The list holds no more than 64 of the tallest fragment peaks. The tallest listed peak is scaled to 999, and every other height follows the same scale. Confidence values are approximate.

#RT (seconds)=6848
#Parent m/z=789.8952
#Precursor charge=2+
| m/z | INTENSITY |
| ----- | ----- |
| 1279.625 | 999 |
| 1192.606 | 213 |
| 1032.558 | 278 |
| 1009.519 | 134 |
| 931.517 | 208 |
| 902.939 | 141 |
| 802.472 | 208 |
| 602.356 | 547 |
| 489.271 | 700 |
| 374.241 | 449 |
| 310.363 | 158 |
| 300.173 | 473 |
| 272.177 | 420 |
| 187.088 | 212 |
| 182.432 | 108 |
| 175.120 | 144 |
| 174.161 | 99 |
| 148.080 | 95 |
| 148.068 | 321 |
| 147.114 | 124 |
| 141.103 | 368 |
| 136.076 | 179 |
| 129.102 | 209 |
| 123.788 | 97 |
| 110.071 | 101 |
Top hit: LWSC[Carbamidomethyl]TETVLN[Deamidated]GGIK [0.99]
Modifications: carbamidomethylation on C4 and deamidation on N10 | Calculated mass: 1577.7759 Da | Error: -0.1 ppm | Matched intensity: 69%
Peaks accounted for:
y1: 147.11
y4: 374.24
y5: 489.27
y6: 602.36
y8: 802.47
y9: 931.52
y10: 1032.56
y11: 1192.61
y12: 1279.63
b2: 300.17
y1-18: 129.10
a2: 272.18

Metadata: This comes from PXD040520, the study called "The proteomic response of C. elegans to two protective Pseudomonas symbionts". The sample under study is from Caenorhabditis elegans. The sample: material: whole body; genotype: wild type; treatment: Pseudomonas lurida MYb11; time: 12 h post L4 (young adult); medium: peptone-free medium plates. Proteolysis was carried out with trypsin. Fragment spectra were generated by HCD and measured on Orbitrap Fusion Lumos.